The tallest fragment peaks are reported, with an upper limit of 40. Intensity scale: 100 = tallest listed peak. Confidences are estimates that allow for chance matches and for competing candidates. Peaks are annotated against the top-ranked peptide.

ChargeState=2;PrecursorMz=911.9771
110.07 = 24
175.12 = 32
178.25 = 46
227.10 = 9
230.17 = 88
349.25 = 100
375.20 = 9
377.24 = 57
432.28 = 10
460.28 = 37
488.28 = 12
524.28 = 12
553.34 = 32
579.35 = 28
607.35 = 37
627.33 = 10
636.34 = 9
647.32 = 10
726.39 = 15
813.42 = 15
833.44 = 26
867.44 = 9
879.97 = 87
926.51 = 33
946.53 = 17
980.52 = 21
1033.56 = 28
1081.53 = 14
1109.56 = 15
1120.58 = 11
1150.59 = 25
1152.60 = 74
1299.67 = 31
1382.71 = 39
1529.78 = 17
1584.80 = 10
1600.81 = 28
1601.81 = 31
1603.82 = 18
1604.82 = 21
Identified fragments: 110.07 is H immonium, 175.12 is y1, 230.17 is whole tag, 349.25 is a1, 375.20 is y3, 377.24 is b1, 460.28 is b2-CH4SO, 488.28 is y4, 524.28 is b2, 607.35 is b3-CH4SO, 726.39 is y6, 813.42 is y7, 833.44 is b5-CH4SO, 879.97 is precursor-CH4SO^2, 926.51 is y8, 946.53 is b6-CH4SO, 1033.56 is b7-CH4SO, 1152.60 is y10, 1299.67 is y11, 1382.71 is y12-CH4SO
Assignment: (+229.16)-FM(+15.99)FPELSHTIAER, high, 99%
Neutral mass: 1821.940 Da
Residues the ladder does not order: P4-E5, H8-T9, A11-E12

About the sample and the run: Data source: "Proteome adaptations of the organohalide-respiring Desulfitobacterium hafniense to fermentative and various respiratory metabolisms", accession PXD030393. Sample: Desulfitobacterium hafniense DCB-2. Sample details: strain: DCB-2; material: cells; extract: OFF-Gel peptide fraction; fraction: 05. Digest: trypsin. Which instrument and fragmentation? Orbitrap Fusion Lumos and HCD.